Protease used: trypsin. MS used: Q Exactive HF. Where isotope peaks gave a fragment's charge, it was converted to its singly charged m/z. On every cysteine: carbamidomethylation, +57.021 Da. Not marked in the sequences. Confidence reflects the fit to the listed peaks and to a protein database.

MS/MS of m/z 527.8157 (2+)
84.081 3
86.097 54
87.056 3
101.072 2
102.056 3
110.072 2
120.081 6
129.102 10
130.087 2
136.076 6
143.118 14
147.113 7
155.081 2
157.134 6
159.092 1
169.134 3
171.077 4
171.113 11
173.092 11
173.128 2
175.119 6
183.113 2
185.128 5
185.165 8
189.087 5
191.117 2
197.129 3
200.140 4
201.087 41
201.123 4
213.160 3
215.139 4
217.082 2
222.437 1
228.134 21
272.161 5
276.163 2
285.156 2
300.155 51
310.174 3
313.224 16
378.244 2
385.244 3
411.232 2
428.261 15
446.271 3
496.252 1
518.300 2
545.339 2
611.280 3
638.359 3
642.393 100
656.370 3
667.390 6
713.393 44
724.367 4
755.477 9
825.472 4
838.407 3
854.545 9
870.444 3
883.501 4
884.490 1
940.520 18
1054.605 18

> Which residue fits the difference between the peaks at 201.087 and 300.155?
Observed difference: 99.068. Matching residue: valine (V). Residue mass: 99.068.

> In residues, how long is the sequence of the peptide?
Peptide length = 10 residues.

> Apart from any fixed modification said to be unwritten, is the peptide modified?
The answer is no.

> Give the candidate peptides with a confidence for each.
#1 AEVIPVAVTR (99%)

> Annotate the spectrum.
642.393 [y6] | 86.097 [imm L/I] | 300.155 [b3] | 201.087 [b2] | 428.261 [y4-H2O] | 143.118 [internal VA-CO] | 173.092 [a2] | 171.113 [internal VA] | 854.545 [y8] | 755.477 [y7] | 185.165 [internal VI-CO] | 175.119 [y1] | 272.161 [a3] | 201.123 [internal VT] | 446.271 [y4] | 197.129 [internal PV] | 102.056 [imm E] | 213.160 [internal VI] | 169.134 [internal PV-CO] | 545.339 [y5] | 183.113 [internal VT-H2O] | 173.128 [internal VT-CO] | 378.244 [y7++] | 276.163 [y2]

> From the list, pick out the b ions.
b2 and b3.